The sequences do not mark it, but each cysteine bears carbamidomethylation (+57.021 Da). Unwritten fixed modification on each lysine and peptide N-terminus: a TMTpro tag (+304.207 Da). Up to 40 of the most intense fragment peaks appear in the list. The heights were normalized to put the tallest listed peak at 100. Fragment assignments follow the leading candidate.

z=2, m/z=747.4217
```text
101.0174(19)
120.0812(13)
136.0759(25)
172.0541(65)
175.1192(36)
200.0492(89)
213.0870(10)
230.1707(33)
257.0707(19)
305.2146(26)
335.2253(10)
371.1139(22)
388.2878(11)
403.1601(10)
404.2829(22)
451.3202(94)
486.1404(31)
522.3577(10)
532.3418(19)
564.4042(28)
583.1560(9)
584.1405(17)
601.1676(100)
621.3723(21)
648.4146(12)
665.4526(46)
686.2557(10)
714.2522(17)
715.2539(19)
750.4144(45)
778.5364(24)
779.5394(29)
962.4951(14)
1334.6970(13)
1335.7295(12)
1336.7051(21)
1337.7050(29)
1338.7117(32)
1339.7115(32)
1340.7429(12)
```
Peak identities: 750.4144 is y6 | 175.1192 is y1 | 305.2146 is whole tag | 136.0759 is immonium Y | 404.2829 is b1 | 621.3723 is y5 | 532.3418 is b2 | 962.4951 is y8
Hits:
#1 VQPDEGIYLR | 0.99
Error: +5.2 ppm | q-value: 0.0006 | Order not shown by the fragments: P3-D4, G6-L9

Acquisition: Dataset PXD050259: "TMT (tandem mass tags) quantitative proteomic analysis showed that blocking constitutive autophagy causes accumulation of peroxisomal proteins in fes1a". Organism(s): Arabidopsis thaliana. Conditions of this sample: material: seedlings; medium: MS solid medium. For digestion, trypsin was used. Instrument used: Q Exactive HF. Fragmentation used: HCD.